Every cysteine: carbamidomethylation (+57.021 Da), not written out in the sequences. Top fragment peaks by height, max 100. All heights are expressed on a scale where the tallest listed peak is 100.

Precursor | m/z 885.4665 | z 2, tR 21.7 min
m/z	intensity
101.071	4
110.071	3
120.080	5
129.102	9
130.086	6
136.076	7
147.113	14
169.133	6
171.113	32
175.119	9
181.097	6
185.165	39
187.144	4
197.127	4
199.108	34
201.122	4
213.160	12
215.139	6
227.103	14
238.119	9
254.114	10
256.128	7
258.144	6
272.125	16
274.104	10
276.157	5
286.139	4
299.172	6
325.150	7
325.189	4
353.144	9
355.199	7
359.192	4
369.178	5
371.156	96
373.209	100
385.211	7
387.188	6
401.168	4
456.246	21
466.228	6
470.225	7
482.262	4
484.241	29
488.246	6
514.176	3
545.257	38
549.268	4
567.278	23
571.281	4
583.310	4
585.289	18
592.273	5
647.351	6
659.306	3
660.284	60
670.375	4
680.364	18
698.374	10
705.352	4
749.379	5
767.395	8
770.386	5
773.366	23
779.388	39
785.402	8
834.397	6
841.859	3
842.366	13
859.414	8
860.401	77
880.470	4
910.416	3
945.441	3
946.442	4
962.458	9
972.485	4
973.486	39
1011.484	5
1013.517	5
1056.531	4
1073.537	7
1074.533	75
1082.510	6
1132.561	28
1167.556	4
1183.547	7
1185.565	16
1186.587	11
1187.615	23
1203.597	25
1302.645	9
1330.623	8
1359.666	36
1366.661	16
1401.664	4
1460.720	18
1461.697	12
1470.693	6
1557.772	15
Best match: LVPTGDITISIN(deam)GDPEK (almost certain, 99%)
Modified residues: deamidation on N12
Molecular formula: C77H128N18O29
Calculated monoisotopic mass: 1768.9095 Da
Error: +5.1 ppm
Intensity explained: 68%
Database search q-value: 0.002
Protein match: Na(+)-translocating NADH-quinone reductase subunit F (nqrF, Q9X4Q8)
Protein's organism: Vibrio cholerae
Measured neutral mass: 1768.918 Da
Explained peaks: y1-18 at 129.10; y1-17 at 130.09; y1 at 147.11; int VP-28 at 169.13; int PT-28 at 171.11; int PT-18 at 181.10; a2 at 185.17; int IT-28 at 187.14; int VP at 197.13; int PT at 199.11; int IS at 201.12; b2 at 213.16; int IT at 215.14; int PE at 227.10; int PTG-18 at 238.12; int PTG at 256.13; y2-18 at 258.14; int TGD at 274.10; y2 at 276.16; int GDI at 286.14; y3-18 at 355.20; int PTGD at 371.16; y3 at 373.21; int TGDI at 387.19; int IN(deam)GD at 401.17; y4-18 at 470.23; int PTGDI at 484.24; y5 at 545.26; b6 at 583.31; int PTGDIT at 585.29; y6 at 660.28; y15-18^2 at 770.39; y7 at 773.37; y15^2 at 779.39; y8 at 860.40; y9 at 973.49; y10-18 at 1056.53; y10 at 1074.53; y11 at 1187.62; y12 at 1302.65; y13 at 1359.67; y14 at 1460.72; y15 at 1557.77

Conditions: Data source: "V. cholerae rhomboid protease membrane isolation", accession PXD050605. The sample is from Vibrio cholerae O1 biovar El Tor str. N16961. Sample details: strain: N16961; material: membrane fraction; fraction: gel band 10. The proteins had been digested by trypsin. Acquired on Orbitrap Fusion Lumos.